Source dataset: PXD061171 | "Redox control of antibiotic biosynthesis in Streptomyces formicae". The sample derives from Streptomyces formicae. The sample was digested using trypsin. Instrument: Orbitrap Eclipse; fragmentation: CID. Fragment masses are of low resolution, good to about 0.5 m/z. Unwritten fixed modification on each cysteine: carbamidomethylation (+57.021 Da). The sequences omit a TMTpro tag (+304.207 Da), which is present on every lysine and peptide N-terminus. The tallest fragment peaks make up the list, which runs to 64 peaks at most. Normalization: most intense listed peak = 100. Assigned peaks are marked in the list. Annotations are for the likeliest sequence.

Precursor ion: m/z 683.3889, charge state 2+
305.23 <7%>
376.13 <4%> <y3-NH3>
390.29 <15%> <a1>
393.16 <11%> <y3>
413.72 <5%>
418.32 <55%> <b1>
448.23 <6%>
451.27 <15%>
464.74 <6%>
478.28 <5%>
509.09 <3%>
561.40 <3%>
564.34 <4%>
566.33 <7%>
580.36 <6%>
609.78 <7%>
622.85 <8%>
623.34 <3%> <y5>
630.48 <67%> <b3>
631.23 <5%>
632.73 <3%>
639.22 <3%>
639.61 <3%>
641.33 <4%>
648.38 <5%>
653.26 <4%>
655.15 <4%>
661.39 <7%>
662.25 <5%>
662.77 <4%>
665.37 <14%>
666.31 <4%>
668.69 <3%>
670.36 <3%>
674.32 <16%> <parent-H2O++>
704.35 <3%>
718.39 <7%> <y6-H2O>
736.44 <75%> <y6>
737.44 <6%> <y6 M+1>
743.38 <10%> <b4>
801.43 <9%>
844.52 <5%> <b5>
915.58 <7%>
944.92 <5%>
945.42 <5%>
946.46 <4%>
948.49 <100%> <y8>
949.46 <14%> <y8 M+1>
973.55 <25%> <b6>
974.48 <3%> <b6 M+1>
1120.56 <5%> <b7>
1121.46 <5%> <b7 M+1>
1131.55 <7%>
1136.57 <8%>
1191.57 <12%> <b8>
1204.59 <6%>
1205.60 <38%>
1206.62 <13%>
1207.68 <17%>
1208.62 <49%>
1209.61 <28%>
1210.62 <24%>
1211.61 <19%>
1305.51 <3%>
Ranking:
  LPDITEFAR (very high, 99%)
Formula: C56[13C]7H101N13[15N]2O18 | Error: +0.6 ppm | Explained intensity: 52%